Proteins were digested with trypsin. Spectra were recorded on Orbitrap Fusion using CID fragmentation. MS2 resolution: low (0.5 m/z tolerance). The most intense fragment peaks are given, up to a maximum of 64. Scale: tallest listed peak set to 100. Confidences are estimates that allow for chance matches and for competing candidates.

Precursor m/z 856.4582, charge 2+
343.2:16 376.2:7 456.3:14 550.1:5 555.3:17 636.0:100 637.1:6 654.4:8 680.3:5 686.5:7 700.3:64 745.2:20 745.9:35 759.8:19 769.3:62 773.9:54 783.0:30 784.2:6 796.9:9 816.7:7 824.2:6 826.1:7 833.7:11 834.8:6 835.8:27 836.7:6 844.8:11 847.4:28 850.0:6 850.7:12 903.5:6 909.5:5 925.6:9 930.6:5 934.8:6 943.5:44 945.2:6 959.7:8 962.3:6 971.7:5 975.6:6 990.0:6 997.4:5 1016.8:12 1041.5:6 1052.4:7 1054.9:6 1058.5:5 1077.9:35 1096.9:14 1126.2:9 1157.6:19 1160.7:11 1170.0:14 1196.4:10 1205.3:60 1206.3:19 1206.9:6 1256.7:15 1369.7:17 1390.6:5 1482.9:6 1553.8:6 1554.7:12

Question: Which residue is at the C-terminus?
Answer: Phenylalanine (F)

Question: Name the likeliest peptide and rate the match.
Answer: {"(tmt)-LLVVDRETDEFF": 0.99}

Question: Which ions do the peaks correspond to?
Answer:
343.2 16 b1
376.2 7 n/a
456.3 14 b2
550.1 5 n/a
555.3 17 b3
636.0 100 b9 2+
637.1 6 n/a
654.4 8 b4
680.3 5 n/a
686.5 7 n/a
700.3 64 b10 2+
745.2 20 n/a
745.9 35 n/a
759.8 19 n/a
769.3 62 b5
773.9 54 b11 2+
783.0 30 n/a
784.2 6 n/a
796.9 9 n/a
816.7 7 n/a
824.2 6 n/a
826.1 7 n/a
833.7 11 n/a
834.8 6 n/a
835.8 27 n/a
836.7 6 n/a
844.8 11 n/a
847.4 28 parent-H2O 2+
850.0 6 n/a
850.7 12 n/a
903.5 6 n/a
909.5 5 n/a
925.6 9 b6
930.6 5 n/a
934.8 6 n/a
943.5 44 y7
945.2 6 n/a
959.7 8 n/a
962.3 6 n/a
971.7 5 n/a
975.6 6 n/a
990.0 6 n/a
997.4 5 n/a
1016.8 12 n/a
1041.5 6 y8-NH3
1052.4 7 n/a
1054.9 6 b7
1058.5 5 y8
1077.9 35 n/a
1096.9 14 n/a
1126.2 9 n/a
1157.6 19 y9
1160.7 11 n/a
1170.0 14 n/a
1196.4 10 n/a
1205.3 60 n/a
1206.3 19 n/a
1206.9 6 n/a
1256.7 15 y10
1369.7 17 y11
1390.6 5 n/a
1482.9 6 n/a
1553.8 6 n/a
1554.7 12 n/a

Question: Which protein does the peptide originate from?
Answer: Na(+)/H(+) exchange regulatory cofactor NHE-RF1 (NHERF1, O14745), residues 228 to 239.

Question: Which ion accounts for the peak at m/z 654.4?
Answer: The annotation at m/z 654.4 is b4, which stands for the first 4 residues (LLVV), charge 1+.

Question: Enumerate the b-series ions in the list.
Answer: b1, b2, b3, b4, b5, b6, b7, b9, b10 and b11.

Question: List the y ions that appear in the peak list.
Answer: y7, y8, y9, y10 and y11.